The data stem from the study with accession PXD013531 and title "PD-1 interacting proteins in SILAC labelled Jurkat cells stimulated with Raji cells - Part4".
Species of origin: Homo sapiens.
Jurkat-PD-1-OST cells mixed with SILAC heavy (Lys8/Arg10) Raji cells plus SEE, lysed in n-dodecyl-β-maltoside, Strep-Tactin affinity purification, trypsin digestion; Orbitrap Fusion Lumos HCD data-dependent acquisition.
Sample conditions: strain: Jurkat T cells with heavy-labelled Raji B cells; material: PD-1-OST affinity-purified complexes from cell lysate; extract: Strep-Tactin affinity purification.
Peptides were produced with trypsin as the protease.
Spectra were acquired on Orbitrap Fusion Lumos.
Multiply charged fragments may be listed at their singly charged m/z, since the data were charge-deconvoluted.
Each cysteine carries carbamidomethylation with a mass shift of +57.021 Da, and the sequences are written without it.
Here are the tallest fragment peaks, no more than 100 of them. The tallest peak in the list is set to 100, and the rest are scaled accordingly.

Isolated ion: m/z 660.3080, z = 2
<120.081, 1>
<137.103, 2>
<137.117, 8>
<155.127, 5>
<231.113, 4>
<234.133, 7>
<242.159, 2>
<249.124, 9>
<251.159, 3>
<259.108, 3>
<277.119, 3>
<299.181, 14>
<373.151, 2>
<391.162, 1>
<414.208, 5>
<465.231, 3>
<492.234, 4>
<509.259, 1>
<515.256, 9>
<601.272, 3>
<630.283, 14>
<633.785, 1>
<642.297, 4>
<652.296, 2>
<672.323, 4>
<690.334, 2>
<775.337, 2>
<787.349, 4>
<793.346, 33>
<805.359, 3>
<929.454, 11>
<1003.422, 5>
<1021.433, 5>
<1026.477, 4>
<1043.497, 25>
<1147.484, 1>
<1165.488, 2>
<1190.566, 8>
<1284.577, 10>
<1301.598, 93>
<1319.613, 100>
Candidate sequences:
#1 EFNK(+8.01)YDTDGSK(+8.01) (confidence 0.99)
Mods: a heavy SILAC label on K4 and a heavy SILAC label on K11
Elemental formula: C44[13C]12H82N10[15N]4O22
Calculated monoisotopic mass: 1318.6012 Da
Share of listed intensity explained: 69%
From protein: Actin-related protein 3 (ACTR3, P61158)
Location: 241-251
Organism: Homo sapiens
Observed mass: 1318.601 Da
What each peak is: parent 1319.61; y7 793.35; y9 1043.50; y6 630.28; y3 299.18; y8 929.45; y5 515.26; a2 249.12; y10 1190.57; y1-H2O 137.12; y4 414.21; b8 1021.43; y1 155.13; b8-H2O 1003.42; b5-H2O 672.32; b6-H2O 787.35; y9-NH3 1026.48; b2 277.12; int NK(+8.01) 251.16; b6 805.36; y8²⁺ 465.23; b2-H2O 259.11; b3-H2O 373.15; y2 242.16; y7-H2O 775.34; b10 1165.49; b5 690.33; b3 391.16; imm F 120.08; b4-H2O 509.26; b10-H2O 1147.48